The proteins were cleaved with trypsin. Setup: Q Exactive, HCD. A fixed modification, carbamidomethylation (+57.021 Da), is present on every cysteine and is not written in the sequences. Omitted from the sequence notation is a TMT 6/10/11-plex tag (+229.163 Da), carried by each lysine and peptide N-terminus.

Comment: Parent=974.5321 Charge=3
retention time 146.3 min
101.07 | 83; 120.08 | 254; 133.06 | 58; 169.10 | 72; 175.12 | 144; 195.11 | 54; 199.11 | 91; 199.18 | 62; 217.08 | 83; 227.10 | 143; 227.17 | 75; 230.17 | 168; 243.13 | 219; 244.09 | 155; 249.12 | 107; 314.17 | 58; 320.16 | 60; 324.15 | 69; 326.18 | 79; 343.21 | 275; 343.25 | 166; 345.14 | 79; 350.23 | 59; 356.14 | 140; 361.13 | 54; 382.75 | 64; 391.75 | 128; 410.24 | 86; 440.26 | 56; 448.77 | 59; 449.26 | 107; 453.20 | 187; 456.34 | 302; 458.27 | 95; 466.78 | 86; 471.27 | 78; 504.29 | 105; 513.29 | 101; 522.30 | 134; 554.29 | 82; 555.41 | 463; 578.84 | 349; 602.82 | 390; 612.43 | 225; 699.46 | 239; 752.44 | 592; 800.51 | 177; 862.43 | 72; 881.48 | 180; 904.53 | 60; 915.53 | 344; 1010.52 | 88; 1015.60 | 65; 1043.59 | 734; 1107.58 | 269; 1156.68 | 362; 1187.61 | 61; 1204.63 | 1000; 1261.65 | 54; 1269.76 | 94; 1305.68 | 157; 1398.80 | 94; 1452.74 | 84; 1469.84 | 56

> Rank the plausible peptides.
{"LLVGSTDQLLEAFTPPEEPALQPAR": "99%"}

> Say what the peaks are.
101.07 (Imm-Q); 120.08 (Imm-F); 169.10 (internal-PA); 175.12 (y1); 195.11 (internal-PP); 199.11 (internal-TP); 199.18 (internal-LL-28); 217.08 (internal-TD); 227.10 (internal-PE); 227.17 (internal-LL); 230.17 (whole tag); 243.13 (internal-LE); 244.09 (internal-DQ); 249.12 (internal-FT); 314.17 (internal-LEA); 320.16 (internal-AFT); 324.15 (internal-PPE); 326.18 (y3-17); 343.21 (y3); 343.25 (b1); 345.14 (internal-TDQ); 356.14 (internal-PEE); 361.13 (internal-GSTD); 410.24 (internal-PALQ); 453.20 (internal-PPEE); 456.34 (b2); 471.27 (y4); 554.29 (y10^2+); 555.41 (b3); 602.82 (y11^2+); 612.43 (b4); 699.46 (b5); 752.44 (y7); 800.51 (b6); 881.48 (y8); 915.53 (b7); 1010.52 (y9); 1015.60 (a8); 1043.59 (b8); 1107.58 (y10); 1156.68 (b9); 1187.61 (y11-17); 1204.63 (y11); 1269.76 (b10); 1305.68 (y12); 1398.80 (b11); 1452.74 (y13); 1469.84 (b12)

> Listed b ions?
b1, b2, b3, b4, b5, b6, b7, b8, b9, b10, b11 and b12.

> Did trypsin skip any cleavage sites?
None present.